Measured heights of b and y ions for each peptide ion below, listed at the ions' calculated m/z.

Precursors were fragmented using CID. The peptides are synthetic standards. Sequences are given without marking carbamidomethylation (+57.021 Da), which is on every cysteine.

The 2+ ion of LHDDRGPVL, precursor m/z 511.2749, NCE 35
mz:231.170 | int:1 | annotation:y(2)
mz:241.106 | int:1 | annotation:b(4)++
mz:251.150 | int:40 | annotation:b(2)
mz:271.176 | int:1 | annotation:y(5)++
mz:319.156 | int:1 | annotation:b(5)++
mz:328.223 | int:1 | annotation:y(3)
mz:347.667 | int:2 | annotation:b(6)++
mz:366.177 | int:7 | annotation:b(3)
mz:385.245 | int:1 | annotation:y(4)
mz:386.203 | int:1 | annotation:y(7)++
mz:396.193 | int:8 | annotation:b(7)++
mz:445.728 | int:100 | annotation:b(8)++
mz:454.733 | int:92 | annotation:y(8)++
mz:481.204 | int:3 | annotation:b(4)
mz:541.346 | int:5 | annotation:y(5)
mz:637.305 | int:2 | annotation:b(5)
mz:656.373 | int:11 | annotation:y(6)
mz:694.327 | int:2 | annotation:b(6)
mz:771.400 | int:73 | annotation:y(7)
mz:791.379 | int:1 | annotation:b(7)
mz:890.448 | int:3 | annotation:b(8)
mz:908.458 | int:1 | annotation:y(8)

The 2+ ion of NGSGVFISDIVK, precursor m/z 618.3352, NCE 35
mz:172.072 | int:1 | annotation:b(2)
mz:246.181 | int:2 | annotation:y(2)
mz:259.104 | int:3 | annotation:b(3)
mz:316.125 | int:2 | annotation:b(4)
mz:359.265 | int:2 | annotation:y(3)
mz:411.242 | int:1 | annotation:y(7)++
mz:415.194 | int:16 | annotation:b(5)
mz:460.776 | int:1 | annotation:y(8)++
mz:474.292 | int:10 | annotation:y(4)
mz:489.287 | int:1 | annotation:y(9)++
mz:532.803 | int:2 | annotation:y(10)++
mz:561.314 | int:27 | annotation:y(11)++
mz:561.324 | int:27 | annotation:y(5)
mz:562.262 | int:9 | annotation:b(6)
mz:674.408 | int:23 | annotation:y(6)
mz:675.346 | int:11 | annotation:b(7)
mz:762.378 | int:4 | annotation:b(8)
mz:821.477 | int:100 | annotation:y(7)
mz:877.405 | int:2 | annotation:b(9)
mz:920.545 | int:9 | annotation:y(8)
mz:977.567 | int:29 | annotation:y(9)
mz:990.489 | int:2 | annotation:b(10)
mz:1064.599 | int:7 | annotation:y(10)
mz:1089.557 | int:5 | annotation:b(11)
mz:1121.620 | int:1 | annotation:y(11)

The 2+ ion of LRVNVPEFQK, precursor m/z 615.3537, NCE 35
mz:270.192 | int:4 | annotation:b(2)
mz:275.171 | int:5 | annotation:y(2)
mz:324.671 | int:1 | annotation:y(5)++
mz:340.216 | int:1 | annotation:b(6)++
mz:369.261 | int:2 | annotation:b(3)
mz:374.205 | int:5 | annotation:y(6)++
mz:404.737 | int:2 | annotation:b(7)++
mz:422.240 | int:36 | annotation:y(3)
mz:478.272 | int:4 | annotation:b(8)++
mz:480.761 | int:1 | annotation:y(8)++
mz:483.304 | int:9 | annotation:b(4)
mz:542.301 | int:3 | annotation:b(9)++
mz:551.282 | int:4 | annotation:y(4)
mz:558.812 | int:2 | annotation:y(9)++
mz:582.372 | int:100 | annotation:b(5)
mz:648.335 | int:71 | annotation:y(5)
mz:679.425 | int:3 | annotation:b(6)
mz:747.404 | int:5 | annotation:y(6)
mz:808.468 | int:75 | annotation:b(7)
mz:861.446 | int:3 | annotation:y(7)
mz:955.536 | int:44 | annotation:b(8)
mz:960.515 | int:10 | annotation:y(8)
mz:1083.595 | int:44 | annotation:b(9)
mz:1116.616 | int:1 | annotation:y(9)

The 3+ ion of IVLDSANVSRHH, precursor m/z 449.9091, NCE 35
mz:147.071 | int:1 | annotation:y(2)++
mz:156.077 | int:2 | annotation:y(1)
mz:213.160 | int:47 | annotation:b(2)
mz:225.122 | int:1 | annotation:y(3)++
mz:268.638 | int:1 | annotation:y(4)++
mz:293.136 | int:1 | annotation:y(2)
mz:318.172 | int:1 | annotation:y(5)++
mz:326.244 | int:4 | annotation:b(3)
mz:375.194 | int:1 | annotation:y(6)++
mz:410.712 | int:3 | annotation:y(7)++
mz:441.271 | int:2 | annotation:b(4)
mz:528.296 | int:1 | annotation:b(10)++
mz:528.303 | int:1 | annotation:b(5)
mz:536.269 | int:1 | annotation:y(4)
mz:568.284 | int:100 | annotation:y(10)++
mz:596.825 | int:4 | annotation:b(11)++
mz:599.340 | int:1 | annotation:b(6)
mz:617.818 | int:52 | annotation:y(11)++
mz:635.337 | int:1 | annotation:y(5)
mz:713.383 | int:2 | annotation:b(7)
mz:749.380 | int:1 | annotation:y(6)
mz:812.451 | int:1 | annotation:b(8)
mz:820.417 | int:1 | annotation:y(7)
mz:899.483 | int:1 | annotation:b(9)
mz:907.449 | int:1 | annotation:y(8)
mz:1022.476 | int:1 | annotation:y(9)
mz:1055.584 | int:1 | annotation:b(10)

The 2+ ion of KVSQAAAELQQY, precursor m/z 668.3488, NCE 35
mz:228.171 | int:2 | annotation:b(2)
mz:293.171 | int:20 | annotation:b(6)++
mz:310.140 | int:31 | annotation:y(2)
mz:315.203 | int:3 | annotation:b(3)
mz:328.690 | int:1 | annotation:b(7)++
mz:393.211 | int:1 | annotation:b(8)++
mz:438.198 | int:15 | annotation:y(3)
mz:443.261 | int:7 | annotation:b(4)
mz:449.753 | int:4 | annotation:b(9)++
mz:513.783 | int:37 | annotation:b(10)++
mz:514.298 | int:37 | annotation:b(5)
mz:551.282 | int:30 | annotation:y(4)
mz:577.812 | int:100 | annotation:b(11)++
mz:585.336 | int:49 | annotation:b(6)
mz:656.373 | int:48 | annotation:b(7)
mz:680.325 | int:19 | annotation:y(5)
mz:751.362 | int:30 | annotation:y(6)
mz:785.415 | int:64 | annotation:b(8)
mz:822.399 | int:13 | annotation:y(7)
mz:893.436 | int:9 | annotation:y(8)
mz:898.499 | int:59 | annotation:b(9)
mz:1021.495 | int:4 | annotation:y(9)
mz:1026.558 | int:77 | annotation:b(10)
mz:1108.527 | int:7 | annotation:y(10)
mz:1154.616 | int:4 | annotation:b(11)

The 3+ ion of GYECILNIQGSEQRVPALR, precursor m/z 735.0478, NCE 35
mz:221.092 | int:3 | annotation:b(2)
mz:278.184 | int:1 | annotation:y(5)++
mz:288.203 | int:1 | annotation:y(2)
mz:350.135 | int:3 | annotation:b(3)
mz:356.235 | int:1 | annotation:y(6)++
mz:359.240 | int:1 | annotation:y(3)
mz:420.264 | int:7 | annotation:y(7)++
mz:456.293 | int:11 | annotation:y(4)
mz:484.785 | int:8 | annotation:y(8)++
mz:510.165 | int:5 | annotation:b(4)
mz:528.301 | int:9 | annotation:y(9)++
mz:555.361 | int:4 | annotation:y(5)
mz:556.812 | int:31 | annotation:y(10)++
mz:620.841 | int:52 | annotation:y(11)++
mz:623.249 | int:17 | annotation:b(5)
mz:677.383 | int:31 | annotation:y(12)++
mz:711.462 | int:1 | annotation:y(6)
mz:734.405 | int:1 | annotation:y(13)++
mz:790.947 | int:100 | annotation:y(14)++
mz:824.891 | int:1 | annotation:b(14)++
mz:839.521 | int:2 | annotation:y(7)
mz:847.489 | int:27 | annotation:y(15)++
mz:850.376 | int:5 | annotation:b(7)
mz:874.425 | int:9 | annotation:b(15)++
mz:922.952 | int:1 | annotation:b(16)++
mz:963.460 | int:7 | annotation:b(8)
mz:968.564 | int:1 | annotation:y(8)
mz:1015.012 | int:1 | annotation:b(18)++
mz:1055.596 | int:1 | annotation:y(9)
mz:1073.557 | int:2 | annotation:y(18)++
mz:1091.519 | int:7 | annotation:b(9)
mz:1112.617 | int:1 | annotation:y(10)
mz:1148.541 | int:1 | annotation:b(10)
mz:1235.573 | int:1 | annotation:b(11)
mz:1364.615 | int:1 | annotation:b(12)
mz:1492.674 | int:1 | annotation:b(13)

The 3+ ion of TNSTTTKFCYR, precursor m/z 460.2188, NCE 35
mz:175.119 | int:1 | annotation:y(1)
mz:216.098 | int:15 | annotation:b(2)
mz:249.610 | int:1 | annotation:y(3)++
mz:303.130 | int:2 | annotation:b(3)
mz:323.144 | int:3 | annotation:y(4)++
mz:338.182 | int:1 | annotation:y(2)
mz:387.192 | int:6 | annotation:y(5)++
mz:404.178 | int:1 | annotation:b(4)
mz:437.716 | int:7 | annotation:y(6)++
mz:441.222 | int:7 | annotation:b(8)++
mz:488.239 | int:18 | annotation:y(7)++
mz:498.213 | int:3 | annotation:y(3)
mz:505.225 | int:1 | annotation:b(5)
mz:521.237 | int:1 | annotation:b(9)++
mz:538.763 | int:11 | annotation:y(8)++
mz:582.279 | int:100 | annotation:y(9)++
mz:602.769 | int:1 | annotation:b(10)++
mz:606.273 | int:1 | annotation:b(6)
mz:639.301 | int:10 | annotation:y(10)++
mz:645.281 | int:4 | annotation:y(4)
mz:734.368 | int:1 | annotation:b(7)
mz:773.376 | int:1 | annotation:y(5)
mz:874.424 | int:1 | annotation:y(6)
mz:881.436 | int:1 | annotation:b(8)
mz:975.472 | int:1 | annotation:y(7)
mz:1041.467 | int:1 | annotation:b(9)
mz:1076.519 | int:1 | annotation:y(8)

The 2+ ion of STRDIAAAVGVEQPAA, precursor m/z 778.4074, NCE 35
mz:258.145 | int:3 | annotation:y(3)
mz:345.188 | int:2 | annotation:b(3)
mz:386.203 | int:1 | annotation:y(4)
mz:443.243 | int:1 | annotation:b(9)++
mz:460.215 | int:2 | annotation:b(4)
mz:515.246 | int:1 | annotation:y(5)
mz:521.288 | int:1 | annotation:b(11)++
mz:573.299 | int:12 | annotation:b(5)
mz:585.809 | int:4 | annotation:b(12)++
mz:614.314 | int:6 | annotation:y(6)
mz:644.336 | int:20 | annotation:b(6)
mz:671.336 | int:8 | annotation:y(7)
mz:684.367 | int:45 | annotation:y(14)++
mz:698.365 | int:40 | annotation:b(14)++
mz:715.373 | int:43 | annotation:b(7)
mz:733.884 | int:100 | annotation:b(15)++
mz:786.410 | int:3 | annotation:b(8)
mz:841.441 | int:27 | annotation:y(9)
mz:885.479 | int:2 | annotation:b(9)
mz:912.479 | int:16 | annotation:y(10)
mz:942.500 | int:2 | annotation:b(10)
mz:983.516 | int:9 | annotation:y(11)
mz:1041.569 | int:1 | annotation:b(11)
mz:1096.600 | int:2 | annotation:y(12)
mz:1170.611 | int:1 | annotation:b(12)
mz:1211.627 | int:2 | annotation:y(13)
mz:1298.670 | int:3 | annotation:b(13)
mz:1367.728 | int:1 | annotation:y(14)
mz:1395.723 | int:1 | annotation:b(14)

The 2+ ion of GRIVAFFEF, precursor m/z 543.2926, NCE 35
mz:166.086 | int:23 | annotation:y(1)
mz:214.130 | int:1 | annotation:b(2)
mz:249.163 | int:1 | annotation:b(5)++
mz:295.129 | int:9 | annotation:y(2)
mz:327.214 | int:1 | annotation:b(3)
mz:396.232 | int:5 | annotation:b(7)++
mz:426.282 | int:8 | annotation:b(4)
mz:442.197 | int:27 | annotation:y(3)
mz:460.753 | int:100 | annotation:b(8)++
mz:497.319 | int:12 | annotation:b(5)
mz:514.782 | int:13 | annotation:y(8)++
mz:589.266 | int:7 | annotation:y(4)
mz:644.388 | int:31 | annotation:b(6)
mz:660.303 | int:7 | annotation:y(5)
mz:759.371 | int:1 | annotation:y(6)
mz:791.456 | int:27 | annotation:b(7)
mz:872.455 | int:1 | annotation:y(7)
mz:920.499 | int:77 | annotation:b(8)

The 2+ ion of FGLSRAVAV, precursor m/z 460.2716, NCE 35
mz:189.123 | int:41 | annotation:y(2)
mz:205.097 | int:11 | annotation:b(2)
mz:258.169 | int:1 | annotation:y(5)++
mz:281.161 | int:1 | annotation:b(5)++
mz:288.192 | int:2 | annotation:y(3)
mz:301.685 | int:1 | annotation:y(6)++
mz:316.679 | int:1 | annotation:b(6)++
mz:318.181 | int:6 | annotation:b(3)
mz:358.227 | int:12 | annotation:y(7)++
mz:359.229 | int:1 | annotation:y(4)
mz:366.214 | int:10 | annotation:b(7)++
mz:401.732 | int:37 | annotation:b(8)++
mz:405.213 | int:3 | annotation:b(4)
mz:515.330 | int:8 | annotation:y(5)
mz:561.314 | int:5 | annotation:b(5)
mz:602.362 | int:34 | annotation:y(6)
mz:632.352 | int:8 | annotation:b(6)
mz:715.446 | int:17 | annotation:y(7)
mz:731.420 | int:100 | annotation:b(7)
mz:772.468 | int:10 | annotation:y(8)
mz:802.457 | int:24 | annotation:b(8)

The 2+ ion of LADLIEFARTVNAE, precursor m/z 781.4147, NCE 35
mz:219.098 | int:1 | annotation:y(2)
mz:300.155 | int:6 | annotation:b(3)
mz:333.140 | int:17 | annotation:y(3)
mz:413.239 | int:8 | annotation:b(4)
mz:432.209 | int:4 | annotation:y(4)
mz:454.235 | int:1 | annotation:y(8)++
mz:515.290 | int:2 | annotation:b(9)++
mz:526.324 | int:16 | annotation:b(5)
mz:533.257 | int:10 | annotation:y(5)
mz:565.814 | int:4 | annotation:b(10)++
mz:575.299 | int:1 | annotation:y(10)++
mz:615.348 | int:17 | annotation:b(11)++
mz:655.366 | int:13 | annotation:b(6)
mz:672.370 | int:39 | annotation:b(12)++
mz:689.354 | int:39 | annotation:y(12)++
mz:689.358 | int:39 | annotation:y(6)
mz:707.888 | int:100 | annotation:b(13)++
mz:760.395 | int:26 | annotation:y(7)
mz:802.435 | int:10 | annotation:b(7)
mz:873.472 | int:23 | annotation:b(8)
mz:907.463 | int:26 | annotation:y(8)
mz:1029.573 | int:34 | annotation:b(9)
mz:1036.506 | int:45 | annotation:y(9)
mz:1130.620 | int:16 | annotation:b(10)
mz:1149.590 | int:10 | annotation:y(10)
mz:1229.689 | int:74 | annotation:b(11)
mz:1262.674 | int:2 | annotation:y(11)
mz:1343.732 | int:15 | annotation:b(12)
mz:1377.701 | int:1 | annotation:y(12)
mz:1414.769 | int:1 | annotation:b(13)